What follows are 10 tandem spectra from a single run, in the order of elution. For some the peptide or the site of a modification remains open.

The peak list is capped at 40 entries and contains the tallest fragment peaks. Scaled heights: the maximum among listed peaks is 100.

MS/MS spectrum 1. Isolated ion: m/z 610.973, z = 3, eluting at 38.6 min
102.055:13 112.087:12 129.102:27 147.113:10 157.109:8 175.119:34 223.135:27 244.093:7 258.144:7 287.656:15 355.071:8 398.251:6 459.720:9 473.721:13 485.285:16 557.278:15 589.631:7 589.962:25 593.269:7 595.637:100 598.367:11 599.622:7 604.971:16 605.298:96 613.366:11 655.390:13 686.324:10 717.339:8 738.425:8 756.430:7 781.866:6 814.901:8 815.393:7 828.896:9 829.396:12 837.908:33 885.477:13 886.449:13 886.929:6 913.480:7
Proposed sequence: RLQSIGTENT(fo)EENRR (confidence 0.85)
Mods: formylation on T10 | Matched intensity: 61% | Measured neutral mass: 1829.897 Da | Residues whose order the peaks leave open: L2-Q3, N9-E11, N13-R14
Ions assigned:
175.119  y1
223.135  y3(2+)
287.656  y4(2+)
473.721  y7(2+)
717.339  y12(2+)
837.908  y14(2+)
398.251  b3
485.285  b4
598.367  b5
655.390  b6
756.430  b7
885.477  b8
828.896  b14(2+)
157.109  y1-H2O
557.278  y4-NH3
686.324  y5-NH3
829.396  y14-NH3(2+)
738.425  b7-H2O
604.971  prec-H2O(3+)
605.298  prec-NH3(3+)
244.093  EN internal
258.144  SIG internal
102.055  E immonium
112.087  R-NH3 immonium

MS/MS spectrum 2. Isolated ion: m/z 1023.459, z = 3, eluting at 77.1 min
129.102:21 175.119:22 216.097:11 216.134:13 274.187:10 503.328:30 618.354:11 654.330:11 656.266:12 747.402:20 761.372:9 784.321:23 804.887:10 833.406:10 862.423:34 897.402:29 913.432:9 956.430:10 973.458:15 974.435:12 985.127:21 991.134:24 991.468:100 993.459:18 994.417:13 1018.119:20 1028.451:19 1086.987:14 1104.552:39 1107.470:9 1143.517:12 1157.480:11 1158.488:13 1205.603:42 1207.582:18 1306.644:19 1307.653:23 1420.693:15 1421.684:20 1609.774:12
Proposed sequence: KSS(ph)SSVQLMESSESTNTTIEDEDTKVR (confidence 0.35) or KSSS(ph)SVQLMESSESTNTTIEDEDTKVR (confidence 0.35) or KSSSS(ph)VQLMESSESTNTTIEDEDTKVR (confidence 0.15) or KS(ph)SSSVQLMESSESTNTTIEDEDTKVR (confidence 0.10)
The peaks do not settle the modification site.
Species: Mus musculus | Measured neutral mass: 3067.355 Da
Ions assigned (best match):
175.119  y1
274.187  y2
503.328  y4
618.354  y5
747.402  y6
862.423  y7
991.468  y8
1104.552  y9
1205.603  y10
1306.644  y11
1420.693  y12
761.372  y13(2+)
804.887  y14(2+)
956.430  y17(2+)
216.134  b2
656.266  b6
784.321  b7
897.402  b8
1028.451  b9
1157.480  b10
973.458  y8-H2O
974.435  y8-NH3
216.097  TN internal
1158.488  b10 iso1
1307.653  y11 iso1

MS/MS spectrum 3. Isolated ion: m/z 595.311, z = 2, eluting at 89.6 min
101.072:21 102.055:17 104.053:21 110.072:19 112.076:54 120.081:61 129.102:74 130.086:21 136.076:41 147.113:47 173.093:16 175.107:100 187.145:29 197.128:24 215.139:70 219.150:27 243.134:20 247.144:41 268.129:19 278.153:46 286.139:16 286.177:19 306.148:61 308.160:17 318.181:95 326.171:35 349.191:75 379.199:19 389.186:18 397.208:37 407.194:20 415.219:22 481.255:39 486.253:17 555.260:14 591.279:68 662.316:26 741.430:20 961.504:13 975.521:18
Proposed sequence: EITALAPS(fo)TMK (confidence 0.45) or EITALAPST(fo)MK (confidence 0.40)
The peaks do not settle the modification site.
Measured neutral mass: 1188.607 Da
Ions assigned (best match):
147.113  y1
278.153  y2
379.199  y3
591.279  y5
662.316  y6
243.134  b2
415.219  b4
129.102  y1-H2O
130.086  y1-NH3
326.171  b3-H2O
397.208  b4-H2O
102.055  a1
215.139  a2
286.177  ITA internal
104.053  M immonium

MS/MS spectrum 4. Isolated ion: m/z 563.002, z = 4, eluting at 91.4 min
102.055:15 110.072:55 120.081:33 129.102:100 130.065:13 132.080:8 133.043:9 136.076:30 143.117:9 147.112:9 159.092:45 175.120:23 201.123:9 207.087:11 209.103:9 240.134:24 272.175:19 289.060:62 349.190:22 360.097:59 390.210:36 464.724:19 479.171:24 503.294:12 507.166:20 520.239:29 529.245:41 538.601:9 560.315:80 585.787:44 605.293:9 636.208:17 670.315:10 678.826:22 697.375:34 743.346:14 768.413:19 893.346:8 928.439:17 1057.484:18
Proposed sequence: C(triox)HAFEKEWIEC(cam)AHGIGGTR (confidence 0.90)
Mods: trioxidation on C1 and carbamidomethylation on C11 | Matched intensity: 77% | Species: Mus musculus | Measured neutral mass: 2247.979 Da | Residues whose order the peaks leave open: C1-H2, G16-T18
Ions assigned:
175.120  y1
390.210  y4
503.294  y5
560.315  y6
697.375  y7
349.190  y7(2+)
768.413  y8
928.439  y9
464.724  y9(2+)
1057.484  y10
529.245  y10(2+)
585.787  y11(2+)
678.826  y12(2+)
743.346  y13(2+)
538.601  y14(3+)
289.060  b2
360.097  b3
507.166  b4
636.208  b5
893.346  b7
520.239  y10-H2O(2+)
670.315  y12-NH3(2+)
479.171  a4
209.103  HA internal
102.055  E immonium
110.072  H immonium
120.081  F immonium
133.043  C(cam) immonium
159.092  W immonium

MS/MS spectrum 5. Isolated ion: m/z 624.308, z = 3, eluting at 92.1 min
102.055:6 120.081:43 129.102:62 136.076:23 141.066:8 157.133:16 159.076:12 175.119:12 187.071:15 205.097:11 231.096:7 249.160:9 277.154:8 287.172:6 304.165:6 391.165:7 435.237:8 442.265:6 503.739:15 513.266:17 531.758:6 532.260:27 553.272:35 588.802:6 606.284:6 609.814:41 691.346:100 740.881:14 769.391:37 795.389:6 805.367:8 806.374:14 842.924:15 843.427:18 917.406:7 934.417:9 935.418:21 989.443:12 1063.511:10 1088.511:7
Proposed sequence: GEFGVYLVSDGSS(-h2o)RPYR (confidence 0.40) or GEFGVYLVSDGS(-h2o)SRPYR (confidence 0.35) or GEFGVYLVSD(-h2o)GSSRPYR (confidence 0.10)
The peaks do not settle the modification site.
Species: Mus musculus | Measured neutral mass: 1869.902 Da
Ions assigned (best match):
175.119  y1
435.237  y3
503.739  y9(2+)
553.272  y10(2+)
609.814  y11(2+)
691.346  y12(2+)
740.881  y13(2+)
769.391  y14(2+)
513.266  y14(3+)
842.924  y15(2+)
187.071  b2
391.165  b4
989.443  y9-NH3
1088.511  y10-NH3
159.076  a2
205.097  FG internal
249.160  YL-CO internal
277.154  YL internal
304.165  FGV internal
102.055  E immonium
120.081  F immonium
136.076  Y immonium
843.427  y15(2+) iso1

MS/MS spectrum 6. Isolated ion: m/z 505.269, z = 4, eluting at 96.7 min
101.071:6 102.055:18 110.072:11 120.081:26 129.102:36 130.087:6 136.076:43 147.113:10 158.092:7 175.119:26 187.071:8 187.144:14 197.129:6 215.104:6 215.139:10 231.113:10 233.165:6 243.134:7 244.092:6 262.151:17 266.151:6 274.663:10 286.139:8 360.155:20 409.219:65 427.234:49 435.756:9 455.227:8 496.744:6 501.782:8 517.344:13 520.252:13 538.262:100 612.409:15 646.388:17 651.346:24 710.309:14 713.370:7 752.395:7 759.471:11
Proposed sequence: VKNAYEES(-h2o)LDQLETLKR (confidence 0.10) or VKNAYEE(-h2o)SLDQLETLKR (confidence 0.10) or VKNAYE(-h2o)ESLDQLETLKR (confidence 0.10)
The peaks do not settle the modification site.
Measured neutral mass: 2017.047 Da
Ions assigned (best match):
175.119  y1
517.344  y4
646.388  y5
759.471  y6
501.782  y8(2+)
158.092  y1-NH3
435.756  y7-NH3(2+)
713.370  y12-NH3(2+)
101.071  Q immonium
102.055  E immonium
136.076  Y immonium

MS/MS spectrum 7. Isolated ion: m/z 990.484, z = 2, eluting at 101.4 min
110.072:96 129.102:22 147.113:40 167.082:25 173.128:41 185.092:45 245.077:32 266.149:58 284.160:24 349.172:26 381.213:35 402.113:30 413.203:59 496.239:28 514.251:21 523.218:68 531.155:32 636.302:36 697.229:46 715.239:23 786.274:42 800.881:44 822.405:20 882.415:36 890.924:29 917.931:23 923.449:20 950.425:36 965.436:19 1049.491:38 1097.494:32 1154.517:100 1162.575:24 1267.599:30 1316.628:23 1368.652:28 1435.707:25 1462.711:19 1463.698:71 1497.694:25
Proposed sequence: (fo)-YQPEGGRDAISIFHYAK (confidence 0.35)
Measured neutral mass: 1978.953 Da
Ions assigned:
147.113  y1
381.213  y3
1462.711  b13
129.102  y1-H2O
822.405  y15-NH3(2+)
1097.494  b10-H2O
110.072  H immonium

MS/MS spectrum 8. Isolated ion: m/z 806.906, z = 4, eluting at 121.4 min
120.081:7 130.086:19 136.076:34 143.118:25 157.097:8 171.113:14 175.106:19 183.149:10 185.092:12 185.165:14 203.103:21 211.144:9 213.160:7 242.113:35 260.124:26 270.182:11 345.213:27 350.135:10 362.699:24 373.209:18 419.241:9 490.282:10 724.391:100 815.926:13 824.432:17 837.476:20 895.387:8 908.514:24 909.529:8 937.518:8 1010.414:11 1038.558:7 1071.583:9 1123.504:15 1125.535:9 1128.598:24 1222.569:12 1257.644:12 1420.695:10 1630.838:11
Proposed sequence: TTGIVLDS(fo)GDGVTHNVPIYEGYALPHAIMR (confidence 0.25) or TTGIVLDSGDGVT(fo)HNVPIYEGYALPHAIMR (confidence 0.10)
The peaks do not settle the modification site.
Measured neutral mass: 3223.595 Da
Ions assigned (best match):
419.241  y3
490.282  y4
724.391  y6
362.699  y6(2+)
837.476  y7
908.514  y8
1071.583  y9
1128.598  y10
1257.644  y11
1420.695  y12
1630.838  y14
815.926  y14(2+)
203.103  b2
260.124  b3
373.209  b4
185.092  b2-H2O
242.113  b3-H2O
1125.535  b12-H2O
175.106  a2
345.213  a4
143.118  GI-CO internal
157.097  GV internal
171.113  GI internal
183.149  PI-CO internal
185.165  IV-CO internal
211.144  PI internal
213.160  IV internal
270.182  GIV internal
350.135  YEG internal
136.076  Y immonium

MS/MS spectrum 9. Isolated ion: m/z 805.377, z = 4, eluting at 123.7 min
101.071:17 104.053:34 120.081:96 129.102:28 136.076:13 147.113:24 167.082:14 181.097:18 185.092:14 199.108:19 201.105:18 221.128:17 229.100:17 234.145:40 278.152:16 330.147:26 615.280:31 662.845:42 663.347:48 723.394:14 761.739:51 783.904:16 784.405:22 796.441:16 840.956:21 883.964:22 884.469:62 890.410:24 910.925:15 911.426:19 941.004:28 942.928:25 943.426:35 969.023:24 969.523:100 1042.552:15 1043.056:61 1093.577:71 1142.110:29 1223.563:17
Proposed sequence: C(cam)PE(me)TLFQPSFIGM(ox)ESAGIHETTYNSIMK (confidence 0.35)
Measured neutral mass: 3217.479 Da
Ions assigned:
147.113  y1
278.152  y2
1223.563  y10
942.928  y17(2+)
615.280  b5
890.410  b7
129.102  y1-H2O
910.925  y17-CH4SO(2+)
101.071  Q immonium
104.053  M immonium
120.081  F immonium
136.076  Y immonium
911.426  y17-CH4SO(2+) iso1
943.426  y17(2+) iso1

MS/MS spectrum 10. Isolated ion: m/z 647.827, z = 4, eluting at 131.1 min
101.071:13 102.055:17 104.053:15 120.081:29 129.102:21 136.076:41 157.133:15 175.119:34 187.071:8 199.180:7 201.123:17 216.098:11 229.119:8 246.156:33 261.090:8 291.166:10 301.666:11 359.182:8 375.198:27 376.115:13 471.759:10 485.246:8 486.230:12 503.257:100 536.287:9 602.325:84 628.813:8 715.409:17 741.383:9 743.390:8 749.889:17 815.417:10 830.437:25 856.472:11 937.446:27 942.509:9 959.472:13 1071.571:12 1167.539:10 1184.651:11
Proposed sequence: KKLET(fo)DISQIQGEMEDIVQEAR (confidence 0.45) or (fo)-KKLETDISQIQGEMEDIVQEAR (confidence 0.30) or KK(fo)LETDISQIQGEMEDIVQEAR (confidence 0.10)
The peaks do not settle the modification site.
Measured neutral mass: 2587.279 Da
Ions assigned (best match):
175.119  y1
246.156  y2
375.198  y3
503.257  y4
602.325  y5
301.666  y5(2+)
715.409  y6
830.437  y7
959.472  y8
129.102  b2(2+)
743.390  b6
856.472  b7
1071.571  b9
536.287  b9(2+)
1184.651  b10
749.889  b13(2+)
815.417  b14(2+)
937.446  b16(2+)
485.246  y4-H2O
486.230  y4-NH3
741.383  b13-NH3(2+)
187.071  GE internal
201.123  IS internal
216.098  SQ internal
229.119  DI internal
261.090  EM internal
376.115  MED internal
101.071  Q immonium
102.055  E immonium
104.053  M immonium

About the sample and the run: Sample origin: Mus musculus. Experimental condition: genotype: wild type; material: skeletal muscle; extract: integral membrane fraction (carbonate-extracted); time: adult. The protein sample was treated with trypsin for digestion.